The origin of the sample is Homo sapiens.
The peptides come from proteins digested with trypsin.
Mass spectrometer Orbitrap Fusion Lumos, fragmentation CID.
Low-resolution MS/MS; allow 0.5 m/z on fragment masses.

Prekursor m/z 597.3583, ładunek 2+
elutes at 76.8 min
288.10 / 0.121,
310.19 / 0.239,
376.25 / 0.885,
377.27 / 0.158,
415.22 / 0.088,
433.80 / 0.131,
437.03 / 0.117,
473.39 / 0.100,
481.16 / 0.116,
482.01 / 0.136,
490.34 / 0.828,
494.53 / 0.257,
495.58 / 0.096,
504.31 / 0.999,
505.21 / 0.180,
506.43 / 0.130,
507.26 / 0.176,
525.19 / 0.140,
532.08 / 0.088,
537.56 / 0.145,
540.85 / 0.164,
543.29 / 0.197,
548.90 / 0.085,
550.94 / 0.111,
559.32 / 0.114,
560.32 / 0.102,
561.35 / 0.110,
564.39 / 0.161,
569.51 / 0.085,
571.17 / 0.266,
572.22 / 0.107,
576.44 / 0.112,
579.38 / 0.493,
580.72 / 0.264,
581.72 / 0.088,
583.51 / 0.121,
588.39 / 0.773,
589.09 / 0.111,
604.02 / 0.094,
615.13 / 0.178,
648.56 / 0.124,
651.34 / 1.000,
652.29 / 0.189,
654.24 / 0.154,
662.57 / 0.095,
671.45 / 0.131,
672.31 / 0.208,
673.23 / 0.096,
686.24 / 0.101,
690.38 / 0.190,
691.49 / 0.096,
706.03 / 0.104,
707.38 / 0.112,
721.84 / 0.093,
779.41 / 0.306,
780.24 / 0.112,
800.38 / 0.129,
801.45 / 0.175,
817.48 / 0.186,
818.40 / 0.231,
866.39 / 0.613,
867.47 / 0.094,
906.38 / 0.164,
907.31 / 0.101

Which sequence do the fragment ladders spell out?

For the precursor at m/z 597.3583 in charge state 2+, the neutral mass is 1192.702 Da.

y series (read from the C-terminus; start 19.018, water plus a proton):
y1 376.25: +357.23 = K(+229.16)
y2 504.31: +128.06 = Q
y3 651.34: +147.03 = F
y4 779.41: +128.07 = Q
y5 866.39: +86.98 = S
Mass difference, last y ion to MH+: 327.32 = a stretch of undetermined residues

Reading the b ions from the N-terminus, with a proton (1.007) as the start:
b 415.22: +414.21 = a gap that fits G + K(+229.16) (order open)
b 543.29: +128.07 = Q
b 690.38: +147.09 = F
b 818.40: +128.02 = Q
Between the last b ion and the whole peptide (MH+ - H2O): 357.30 = K(+229.16)

Partial sequence: [327.32]SQFQK(tmt).

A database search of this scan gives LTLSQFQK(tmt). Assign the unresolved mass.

LTL accounts for the 327.32 gap (calc. 327.216).
Calculated mass 1192.702 Da; observed 1192.702 Da.

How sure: confident
Interpreted peaks:
310.19  b(3)-H2O
376.25  y(1)
377.27  y(1) M+1
415.22  b(4)
490.34  y(6)^2+
504.31  y(2)
505.21  y(2) M+1
543.29  b(5)
588.39  precursor-H2O^2+
651.34  y(3)
652.29  y(3) M+1
672.31  b(6)-H2O
673.23  b(6)-H2O M+1
690.38  b(6)
691.49  b(6) M+1
779.41  y(4)
780.24  y(4) M+1
800.38  b(7)-H2O
818.40  b(7)
866.39  y(5)
867.47  y(5) M+1